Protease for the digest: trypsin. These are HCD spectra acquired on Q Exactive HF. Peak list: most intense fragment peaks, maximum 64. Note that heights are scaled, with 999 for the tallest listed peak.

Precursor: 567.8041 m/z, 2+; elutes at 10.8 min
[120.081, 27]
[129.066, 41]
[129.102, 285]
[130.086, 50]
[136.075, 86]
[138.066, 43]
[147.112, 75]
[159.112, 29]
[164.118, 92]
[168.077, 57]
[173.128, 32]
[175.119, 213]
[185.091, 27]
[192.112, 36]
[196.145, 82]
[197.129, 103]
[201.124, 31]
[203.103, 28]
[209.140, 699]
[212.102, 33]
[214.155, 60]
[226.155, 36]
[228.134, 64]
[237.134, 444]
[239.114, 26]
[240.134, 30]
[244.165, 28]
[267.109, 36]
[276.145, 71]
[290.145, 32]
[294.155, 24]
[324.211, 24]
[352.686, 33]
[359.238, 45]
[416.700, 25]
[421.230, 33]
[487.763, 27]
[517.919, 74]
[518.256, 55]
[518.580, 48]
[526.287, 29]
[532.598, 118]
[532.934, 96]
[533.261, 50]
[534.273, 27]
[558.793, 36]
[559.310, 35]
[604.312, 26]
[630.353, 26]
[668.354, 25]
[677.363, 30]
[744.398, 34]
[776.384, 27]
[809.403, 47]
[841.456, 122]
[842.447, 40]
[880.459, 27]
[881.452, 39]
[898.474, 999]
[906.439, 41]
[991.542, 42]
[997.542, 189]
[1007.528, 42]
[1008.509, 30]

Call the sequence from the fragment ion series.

Given a precursor m/z of 567.8041 and a charge of 2+, the neutral mass equals 1133.594 Da.

In the y series, reading runs from the C-terminus and begins at water plus a proton (19.018):
y1 175.119: +156.101 = R
y3 359.238: +184.119 = maybe A + L/I; order not shown
y5 559.310: +200.072 = maybe A + E, or C + P; order not shown
y6 630.353: +71.043 = A
y7 744.398: +114.045 = N
y8 841.456: +97.058 = P
y9 898.474: +57.018 = G
y10 997.542: +99.068 = V
Subtract the last y ion from the whole peptide (MH+): 137.06 = H

b series, N-terminal end first, starting from the mass of a proton (1.007):
b2 237.134: +236.127 = maybe H + V; order not shown
b3 294.155: +57.021 = G

These steps get as far as HVGPNA[gap 200.072][gap 184.119]R, leaving the gaps open.

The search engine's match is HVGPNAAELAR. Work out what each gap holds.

200.072 = AE (calculated 200.080)
184.119 = LA (calculated 184.121)
Its calculated mass is 1133.594 Da, and the precursor gives 1133.594.

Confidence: confident, 99%
Identified fragments:
175.119 → y1
209.140 → a2
212.102 → int(PN)
237.134 → b2
276.145 → b3-H2O
294.155 → b3
359.238 → y3
421.230 → y8^2+
558.793 → prec-H2O^2+
559.310 → y5
630.353 → y6
744.398 → y7
841.456 → y8
880.459 → y9-H2O
881.452 → y9-NH3
898.474 → y9
997.542 → y10